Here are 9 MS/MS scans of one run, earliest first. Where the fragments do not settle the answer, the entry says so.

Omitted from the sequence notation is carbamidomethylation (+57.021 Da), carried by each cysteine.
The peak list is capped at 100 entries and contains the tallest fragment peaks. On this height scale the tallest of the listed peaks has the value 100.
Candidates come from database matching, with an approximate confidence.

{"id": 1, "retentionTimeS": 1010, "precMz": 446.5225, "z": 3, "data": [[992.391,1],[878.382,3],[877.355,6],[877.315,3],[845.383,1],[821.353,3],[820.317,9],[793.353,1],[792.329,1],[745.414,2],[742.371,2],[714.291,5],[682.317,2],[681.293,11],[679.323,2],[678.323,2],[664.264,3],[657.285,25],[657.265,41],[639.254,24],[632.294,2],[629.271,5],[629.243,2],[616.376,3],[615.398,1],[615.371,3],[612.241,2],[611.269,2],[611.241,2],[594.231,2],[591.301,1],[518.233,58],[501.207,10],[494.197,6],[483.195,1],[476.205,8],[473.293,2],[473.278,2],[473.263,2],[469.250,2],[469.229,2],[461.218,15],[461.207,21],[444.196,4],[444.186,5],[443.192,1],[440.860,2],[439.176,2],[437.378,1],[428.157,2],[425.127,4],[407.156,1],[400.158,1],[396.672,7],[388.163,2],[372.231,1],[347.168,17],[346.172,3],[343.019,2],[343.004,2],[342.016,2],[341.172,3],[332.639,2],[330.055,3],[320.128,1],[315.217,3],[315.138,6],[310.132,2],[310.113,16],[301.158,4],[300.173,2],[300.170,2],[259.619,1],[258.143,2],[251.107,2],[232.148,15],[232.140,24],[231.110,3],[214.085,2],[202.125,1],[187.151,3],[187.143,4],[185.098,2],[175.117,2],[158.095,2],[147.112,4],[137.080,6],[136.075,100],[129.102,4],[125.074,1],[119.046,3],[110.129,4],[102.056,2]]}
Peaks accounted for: y1+ at 175.117, y2+ at 232.140, y3+ at 347.168, y4+ at 461.207, y4++ at 231.110, y5+ at 518.233, y5++ at 259.619, y6+ at 681.293, b3+ at 310.113, b4+ at 407.156, b5+ at 494.197, b6+ at 657.265, b7+ at 820.317, b8+ at 877.355, b8++ at 439.176, y1-NH3+ at 158.095, y4-H2O+ at 443.192, y4-NH3+ at 444.186, y5-NH3+ at 501.207, y5-NH3++ at 251.107, y6-NH3+ at 664.264, y6-NH3++ at 332.639, b6-H2O+ at 639.254, b6-H2O++ at 320.128, a6+ at 629.271, a7+ at 792.329, imm(Y) at 136.075, imm(Y) iso1 at 137.080
Best candidate: DGHPSYYGNN[Deamidated]GR
Conf.: near certain
PTMs: deamidation on N10 | Cleavages seen: 9 of 11

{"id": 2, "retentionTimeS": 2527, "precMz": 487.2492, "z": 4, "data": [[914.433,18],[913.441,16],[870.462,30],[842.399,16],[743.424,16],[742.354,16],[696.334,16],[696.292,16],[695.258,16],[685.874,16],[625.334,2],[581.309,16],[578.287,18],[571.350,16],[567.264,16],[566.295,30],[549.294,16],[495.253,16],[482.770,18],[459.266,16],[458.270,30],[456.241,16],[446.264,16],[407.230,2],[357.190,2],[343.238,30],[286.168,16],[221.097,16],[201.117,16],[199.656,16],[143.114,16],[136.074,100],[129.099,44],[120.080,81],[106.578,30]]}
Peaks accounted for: y3+ at 343.238, y4+ at 458.270, y5+ at 571.350, y5++ at 286.168, y8++ at 407.230, y9+ at 870.462, b4+ at 495.253, b5+ at 566.295, b7+ at 842.399, b8+ at 913.441, b10++ at 567.264, y1-H2O+ at 129.099, imm(F) at 120.080, imm(Y) at 136.074, y4+ iso1 at 459.266, b8+ iso1 at 914.433
Best candidate: [Delta:H(2)C(2)]-KNPEAEFAYGAGNIDPVK
Conf.: toss-up

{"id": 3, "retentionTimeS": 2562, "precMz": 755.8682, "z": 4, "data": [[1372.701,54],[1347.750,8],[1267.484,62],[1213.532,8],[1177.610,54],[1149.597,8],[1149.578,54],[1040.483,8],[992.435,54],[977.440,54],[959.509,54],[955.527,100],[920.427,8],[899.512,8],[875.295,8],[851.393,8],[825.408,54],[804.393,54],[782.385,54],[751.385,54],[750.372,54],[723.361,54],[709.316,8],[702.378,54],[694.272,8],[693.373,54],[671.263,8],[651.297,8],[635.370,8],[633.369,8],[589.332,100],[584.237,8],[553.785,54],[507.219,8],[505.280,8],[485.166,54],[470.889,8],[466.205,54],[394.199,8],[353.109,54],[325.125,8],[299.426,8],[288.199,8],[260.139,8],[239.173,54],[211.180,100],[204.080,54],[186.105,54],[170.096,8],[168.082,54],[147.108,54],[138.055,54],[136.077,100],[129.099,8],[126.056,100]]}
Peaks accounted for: y2+ at 288.199, y5+ at 693.373, y6+ at 750.372, y11+ at 1213.532, b2+ at 239.173, b9+ at 959.509, b10++ at 553.785, b11+ at 1177.610, b11++ at 589.332, a2+ at 211.180, parent-H2O++++ at 751.385, imm(Y) at 136.077
Best candidate: [Delta:H(2)C(2)]-LVNANNHGLFAATSGAATAGDGSM[Oxidation]GYNQIR
Conf.: long shot

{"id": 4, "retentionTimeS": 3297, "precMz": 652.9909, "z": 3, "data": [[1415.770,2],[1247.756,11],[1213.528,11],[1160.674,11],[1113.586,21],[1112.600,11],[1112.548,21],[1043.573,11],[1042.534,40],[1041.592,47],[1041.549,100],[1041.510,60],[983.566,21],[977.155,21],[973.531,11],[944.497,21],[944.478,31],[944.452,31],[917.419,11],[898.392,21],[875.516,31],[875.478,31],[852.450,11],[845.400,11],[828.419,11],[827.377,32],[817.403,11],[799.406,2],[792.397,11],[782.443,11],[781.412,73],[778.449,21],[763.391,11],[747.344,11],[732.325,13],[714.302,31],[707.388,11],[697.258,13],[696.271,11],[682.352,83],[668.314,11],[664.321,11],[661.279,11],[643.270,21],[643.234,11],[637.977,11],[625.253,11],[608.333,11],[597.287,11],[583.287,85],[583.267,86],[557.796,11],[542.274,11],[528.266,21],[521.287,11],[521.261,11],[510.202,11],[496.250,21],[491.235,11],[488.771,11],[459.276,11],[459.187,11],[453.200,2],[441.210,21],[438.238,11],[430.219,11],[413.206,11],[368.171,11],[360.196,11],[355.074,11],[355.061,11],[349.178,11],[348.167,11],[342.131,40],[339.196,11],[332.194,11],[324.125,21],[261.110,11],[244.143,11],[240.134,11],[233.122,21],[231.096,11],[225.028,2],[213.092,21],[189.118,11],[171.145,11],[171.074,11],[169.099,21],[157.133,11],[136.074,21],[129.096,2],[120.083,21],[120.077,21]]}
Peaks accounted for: y3+ at 349.178, y4+ at 496.250, y5+ at 583.287, y6+ at 682.352, y7+ at 781.412, y8+ at 944.478, y9+ at 1041.549, y9++ at 521.261, y10+ at 1112.548, y15++ at 799.406, b2+ at 231.096, b6+ at 661.279, b7+ at 732.325, b8+ at 845.400, y2-H2O+ at 244.143, y6-H2O+ at 664.321, y7-H2O+ at 763.391, b2-H2O+ at 213.092, b3-H2O+ at 342.131, b4-H2O+ at 441.210, b6-H2O+ at 643.270, b7-H2O+ at 714.302, b8-H2O+ at 827.377, b9-H2O+ at 898.392, int. AP at 169.099, int. PYV at 360.196, imm(F) at 120.083, imm(Y) at 136.074
Best candidate: [Acetyl]-STEVSDALAPYVVSFSSR
Conf.: very likely
PTMs: acetylation on the N-terminus | Cleavages seen: 12 of 17

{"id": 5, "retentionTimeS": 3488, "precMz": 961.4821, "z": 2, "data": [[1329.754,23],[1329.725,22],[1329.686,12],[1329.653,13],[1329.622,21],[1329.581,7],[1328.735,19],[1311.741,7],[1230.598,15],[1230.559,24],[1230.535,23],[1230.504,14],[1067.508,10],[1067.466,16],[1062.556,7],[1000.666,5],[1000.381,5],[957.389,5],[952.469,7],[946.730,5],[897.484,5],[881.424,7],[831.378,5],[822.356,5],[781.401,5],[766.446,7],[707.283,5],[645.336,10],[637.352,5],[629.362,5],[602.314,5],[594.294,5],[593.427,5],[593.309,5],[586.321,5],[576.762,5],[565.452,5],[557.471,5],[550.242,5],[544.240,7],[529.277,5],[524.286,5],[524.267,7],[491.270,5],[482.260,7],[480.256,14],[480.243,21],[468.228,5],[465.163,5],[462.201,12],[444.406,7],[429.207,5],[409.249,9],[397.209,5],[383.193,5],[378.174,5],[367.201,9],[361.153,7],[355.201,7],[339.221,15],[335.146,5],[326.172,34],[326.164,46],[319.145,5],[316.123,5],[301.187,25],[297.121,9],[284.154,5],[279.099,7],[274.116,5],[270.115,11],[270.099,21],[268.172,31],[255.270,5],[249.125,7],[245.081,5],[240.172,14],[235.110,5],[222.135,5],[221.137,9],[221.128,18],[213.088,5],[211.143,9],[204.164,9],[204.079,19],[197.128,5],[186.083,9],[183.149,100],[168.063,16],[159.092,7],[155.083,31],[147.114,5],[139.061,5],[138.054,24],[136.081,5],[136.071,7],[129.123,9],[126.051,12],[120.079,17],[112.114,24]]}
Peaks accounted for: y1+ at 147.114, y3+ at 409.249, y4+ at 524.267, y5+ at 637.352, y7+ at 881.424, y8+ at 952.469, y9+ at 1067.508, y10+ at 1230.559, y11+ at 1329.622, b2+ at 211.143, b3+ at 326.172, b5+ at 480.243, b6+ at 593.309, y8-NH3++ at 468.228, a2+ at 183.149, int. IDPG at 383.193, int. YDAD at 465.163
Best candidate: [Delta:H(2)C(2)]-AIDPGLVYDADEIDYVK
Conf.: very likely
PTMs: an acetaldehyde adduct on the N-terminus | Cleavages seen: 12 of 16 | From protein: Cucumisin (VIT_13s0019g02490, F6HNS9)

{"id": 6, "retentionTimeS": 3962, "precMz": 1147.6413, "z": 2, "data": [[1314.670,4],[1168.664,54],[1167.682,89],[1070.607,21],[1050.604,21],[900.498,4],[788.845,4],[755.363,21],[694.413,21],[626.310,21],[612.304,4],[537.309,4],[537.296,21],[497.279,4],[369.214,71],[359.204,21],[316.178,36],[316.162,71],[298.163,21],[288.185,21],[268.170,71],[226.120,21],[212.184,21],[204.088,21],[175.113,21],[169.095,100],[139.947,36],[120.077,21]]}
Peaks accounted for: y1+ at 175.113, y9+ at 900.498, y11+ at 1070.607, y12+ at 1167.682, b2+ at 169.095, b3+ at 268.170, b4+ at 369.214, b6+ at 537.309, int. PQ at 226.120, int. PAF at 316.162, int. PAFAPQ at 612.304
Best candidate: [Delta:H(2)C(2)]-AAVTPAFAPQFPGLNGLGLSIAR
Conf.: long shot
Competing matches: [Delta:H(2)C(2)]-AAVTPAFAPQFPGLNGLGLSLAR [long shot]
Leucine and isoleucine cannot be told apart here.

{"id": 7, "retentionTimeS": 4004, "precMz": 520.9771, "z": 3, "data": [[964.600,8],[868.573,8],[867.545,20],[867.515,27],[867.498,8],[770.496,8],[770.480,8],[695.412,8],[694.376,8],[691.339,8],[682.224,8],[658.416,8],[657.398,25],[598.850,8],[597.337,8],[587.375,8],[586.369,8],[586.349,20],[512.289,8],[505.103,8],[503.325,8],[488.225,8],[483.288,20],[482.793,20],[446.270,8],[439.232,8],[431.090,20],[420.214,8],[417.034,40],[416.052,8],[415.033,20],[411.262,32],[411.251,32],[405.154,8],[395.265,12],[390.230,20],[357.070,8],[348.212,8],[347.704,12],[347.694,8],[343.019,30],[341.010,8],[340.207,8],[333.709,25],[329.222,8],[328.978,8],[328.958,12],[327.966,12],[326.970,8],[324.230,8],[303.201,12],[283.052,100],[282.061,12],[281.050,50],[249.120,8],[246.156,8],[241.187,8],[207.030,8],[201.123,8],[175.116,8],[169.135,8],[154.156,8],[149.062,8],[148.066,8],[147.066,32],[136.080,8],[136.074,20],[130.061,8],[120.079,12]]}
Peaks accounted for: y3+ at 303.201, y4+ at 390.230, y6+ at 586.349, y7+ at 657.398, y8+ at 770.480, y9+ at 867.545, y10+ at 964.600, y10++ at 482.793, b4+ at 411.262, b5+ at 597.337, b6+ at 694.376, a2+ at 241.187, y10++ iso1 at 483.288
Best candidate: [Acetyl]-ILAAWPPIAPVSGVK
Conf.: very likely
PTMs: acetylation on the N-terminus | Cleavages seen: 8 of 14

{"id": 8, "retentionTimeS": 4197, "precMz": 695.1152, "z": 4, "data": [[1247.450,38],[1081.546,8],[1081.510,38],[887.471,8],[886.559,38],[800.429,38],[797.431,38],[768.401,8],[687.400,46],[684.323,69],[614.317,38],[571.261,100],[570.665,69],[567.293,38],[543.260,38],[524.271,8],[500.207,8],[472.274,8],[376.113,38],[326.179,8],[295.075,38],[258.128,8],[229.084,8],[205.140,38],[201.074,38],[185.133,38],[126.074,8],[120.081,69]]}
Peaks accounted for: y5+ at 567.293, y10+ at 1081.546, b4+ at 500.207, b5+ at 571.261, b6+ at 684.323, b7+ at 797.431, a5+ at 543.260
Best candidate: [Delta:H(2)C(2)]-LCEAALIATDPTITSLGTNLEASVYK
Conf.: long shot

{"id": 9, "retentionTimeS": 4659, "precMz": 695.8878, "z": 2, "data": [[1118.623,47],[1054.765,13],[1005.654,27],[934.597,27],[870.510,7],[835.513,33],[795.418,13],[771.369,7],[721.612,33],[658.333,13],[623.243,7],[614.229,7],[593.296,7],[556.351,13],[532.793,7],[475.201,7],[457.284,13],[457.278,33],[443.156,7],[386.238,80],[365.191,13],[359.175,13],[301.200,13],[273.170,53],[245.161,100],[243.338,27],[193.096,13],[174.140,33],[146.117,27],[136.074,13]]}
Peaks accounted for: y3+ at 365.191, y5+ at 593.296, y10+ at 1118.623, b2+ at 273.170, b3+ at 386.238, b4+ at 457.278, b5+ at 556.351, a2+ at 245.161
Best candidate: [Delta:H(2)C(2)]-VFLAVIEDLM[Oxidation]AK
Conf.: very likely
PTMs: an acetaldehyde adduct on the N-terminus and oxidation on M10 | Cleavages seen: 6 of 11

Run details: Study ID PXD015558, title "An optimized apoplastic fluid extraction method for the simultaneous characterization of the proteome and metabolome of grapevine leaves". Sample: Vitis vinifera. The study optimises a vacuum-infiltration-centrifugation method to extract apoplastic fluid from grapevine leaves for simultaneous proteome and metabolome profiling. Two cultivars, Trincadeira and Regent, were sampled from clonal plants. Proteins were fractionated by 1D gel and digested in-gel. Apoplastic fluid from vacuum-infiltrated leaves; proteins precipitated with ammonium acetate in methanol, separated by 1D gel into two fractions, in-gel trypsin digestion; nanoLC425 Eksigent coupled to a TripleTOF 6600, search against NCBI Vitis vinifera. Sample conditions: material: leaf apoplastic fluid; extract: apoplastic proteins, methanol/ammonium acetate precipitated, in-gel trypsin digest. Proteins were proteolysed with trypsin. The peptides were measured on TripleTOF 6600.